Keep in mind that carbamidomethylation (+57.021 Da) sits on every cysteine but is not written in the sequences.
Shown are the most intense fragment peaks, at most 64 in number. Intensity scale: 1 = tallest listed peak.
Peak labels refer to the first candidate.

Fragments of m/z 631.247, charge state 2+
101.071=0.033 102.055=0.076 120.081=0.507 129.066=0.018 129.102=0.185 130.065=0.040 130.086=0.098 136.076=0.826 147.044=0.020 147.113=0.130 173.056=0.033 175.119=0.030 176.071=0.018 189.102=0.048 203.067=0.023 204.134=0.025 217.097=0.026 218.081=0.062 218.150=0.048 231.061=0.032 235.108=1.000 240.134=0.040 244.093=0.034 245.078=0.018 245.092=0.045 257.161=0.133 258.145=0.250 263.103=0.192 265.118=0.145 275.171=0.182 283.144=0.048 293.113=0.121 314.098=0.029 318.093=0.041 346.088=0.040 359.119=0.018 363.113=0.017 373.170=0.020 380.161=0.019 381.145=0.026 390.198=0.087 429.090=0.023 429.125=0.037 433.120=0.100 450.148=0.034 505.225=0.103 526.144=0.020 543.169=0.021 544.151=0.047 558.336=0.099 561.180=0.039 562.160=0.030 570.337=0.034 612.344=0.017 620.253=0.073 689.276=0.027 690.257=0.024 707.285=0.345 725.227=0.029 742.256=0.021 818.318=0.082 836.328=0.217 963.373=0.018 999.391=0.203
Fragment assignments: imm. Q = 101.071, imm. E = 102.055, imm. F = 120.081, y1-H2O = 129.102, y1-NH3 = 130.086, imm. Y = 136.076, y1 = 147.113, internal SD = 203.067, internal DD = 231.061, a2 = 235.108, internal DQ = 244.093, b2-H2O = 245.092, y2-H2O = 257.161, y2-NH3 = 258.145, b2 = 263.103, internal YE-CO = 265.118, y2 = 275.171, internal YE = 293.113, internal SDD = 318.093, internal DDD = 346.088, internal DDQ = 359.119, y3-NH3 = 373.170, y3 = 390.198, internal SDDD = 433.120, y4 = 505.225, y5 = 620.253, y6-H2O = 689.276, y6-NH3 = 690.257, y6 = 707.285, y7-H2O = 818.318, y7 = 836.328, y8 = 999.391
Match: N[Deamidated]FYESDDDQK
Match confidence: near certain
PTMs: deamidation on N1; Molecular formula: C53H72N12O24; Bonds covered: 8 of 9; Source protein: AP-3 complex subunit beta-1 (AP3B1, O00203); Residues: 272-281; Neutral mass: 1260.479 Da; Order not fixed by the main ion series: N1-F2

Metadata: The sample comes from Homo sapiens. Conditions of this sample: clinical group: histologically normal; time: adult; material: adrenal gland; extract: basic reversed-phase peptide fractionation; method: basic reversed-phase fractionation, LTQ Orbitrap Velos; fraction: 23. The sample was digested using trypsin. Ions fragmented via HCD.